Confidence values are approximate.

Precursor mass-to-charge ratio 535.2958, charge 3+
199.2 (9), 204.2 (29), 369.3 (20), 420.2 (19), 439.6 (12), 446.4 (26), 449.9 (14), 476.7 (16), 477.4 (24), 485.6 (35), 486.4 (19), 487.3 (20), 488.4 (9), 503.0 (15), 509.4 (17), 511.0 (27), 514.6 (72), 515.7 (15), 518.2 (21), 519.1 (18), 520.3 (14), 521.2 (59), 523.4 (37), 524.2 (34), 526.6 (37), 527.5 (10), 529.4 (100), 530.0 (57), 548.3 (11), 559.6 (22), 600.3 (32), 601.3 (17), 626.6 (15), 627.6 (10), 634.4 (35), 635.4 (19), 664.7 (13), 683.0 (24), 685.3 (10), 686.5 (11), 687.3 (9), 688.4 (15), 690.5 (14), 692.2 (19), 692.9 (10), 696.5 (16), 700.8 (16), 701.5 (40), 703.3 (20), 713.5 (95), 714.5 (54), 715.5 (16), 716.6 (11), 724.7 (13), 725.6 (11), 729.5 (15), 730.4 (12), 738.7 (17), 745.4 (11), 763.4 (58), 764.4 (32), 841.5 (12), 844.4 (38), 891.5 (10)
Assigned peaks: y2 +GK (204.2), y4 +SE (420.2), y6 +TI (634.4), y7 +E (763.4), y8 +K (891.5), y8^2 (446.4), y9^2 +L (503.0), y10^2 +L (559.6), b4 (487.3), b5 +L (600.3), b6 +L (713.5), b7 +K (841.5), b8^2 +E (485.6), b12^2 (700.8), b13^2 +G (729.5), parent-18^3 (529.4), y6 M+1 (635.4), b6 M+1 (714.5), y7 M+1 (764.4)
ID: (carb)-GRTELLKETISEGK
Estimated probability: 0.65

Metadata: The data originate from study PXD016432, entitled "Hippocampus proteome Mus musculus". Derived from Mus musculus. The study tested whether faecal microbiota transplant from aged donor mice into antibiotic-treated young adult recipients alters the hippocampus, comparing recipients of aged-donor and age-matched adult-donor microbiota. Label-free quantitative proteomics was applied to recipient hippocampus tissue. Protein digestion was performed with trypsin. Acquisition details: instrument Orbitrap Fusion ETD, fragmentation CID. Fragment m/z values are accurate only to about 0.5.